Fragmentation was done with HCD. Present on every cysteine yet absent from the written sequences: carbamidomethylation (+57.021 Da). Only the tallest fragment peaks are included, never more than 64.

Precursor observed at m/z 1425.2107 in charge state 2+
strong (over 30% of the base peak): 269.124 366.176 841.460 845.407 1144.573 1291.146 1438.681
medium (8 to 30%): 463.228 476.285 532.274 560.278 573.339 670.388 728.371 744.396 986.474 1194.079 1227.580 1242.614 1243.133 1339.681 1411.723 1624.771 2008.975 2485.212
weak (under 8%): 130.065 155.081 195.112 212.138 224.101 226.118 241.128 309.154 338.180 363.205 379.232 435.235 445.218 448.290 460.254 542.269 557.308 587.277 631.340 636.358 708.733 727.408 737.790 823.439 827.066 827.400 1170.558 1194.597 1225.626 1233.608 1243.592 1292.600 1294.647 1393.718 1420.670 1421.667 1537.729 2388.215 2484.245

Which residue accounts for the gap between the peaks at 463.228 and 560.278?
They sit 97.050 apart, and that matches proline (P) (residue mass 97.053).

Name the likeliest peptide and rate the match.
GGGPPPPPALPTWSVPNGPSPEEVEQQK, 0.99

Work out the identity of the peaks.
155.081 → internal-GP
195.112 → internal-PP
241.128 → a4+
269.124 → b4+
309.154 → internal-GGPP
338.180 → a5+
366.176 → b5+
379.232 → internal-PPAL
435.235 → a6+
445.218 → b6-H2O+
460.254 → internal-PPPPA
463.228 → b6+
476.285 → internal-PPPAL
532.274 → y4+
542.269 → b7-H2O+
557.308 → internal-PPPPPA
560.278 → b7+
573.339 → internal-PPPPAL
631.340 → y5+
728.371 → b9+
823.439 → b10-H2O+
841.460 → b10+
986.474 → y8+
1170.558 → y10+
1194.079 → y22++
1225.626 → b13+
1227.580 → y11+
1233.608 → y23-H2O++
1242.614 → y23++
1291.146 → y24++
1294.647 → b14-H2O+
1339.681 → y25++
1393.718 → b15-H2O+
1411.723 → b15+
1420.670 → y13-H2O+
1421.667 → y13-NH3+
1438.681 → y13+
1537.729 → y14+
1624.771 → y15+
2008.975 → y18+
2484.245 → y23+

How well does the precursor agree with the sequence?
The theoretical m/z is 1425.2089, which gives an error of +1.3 ppm.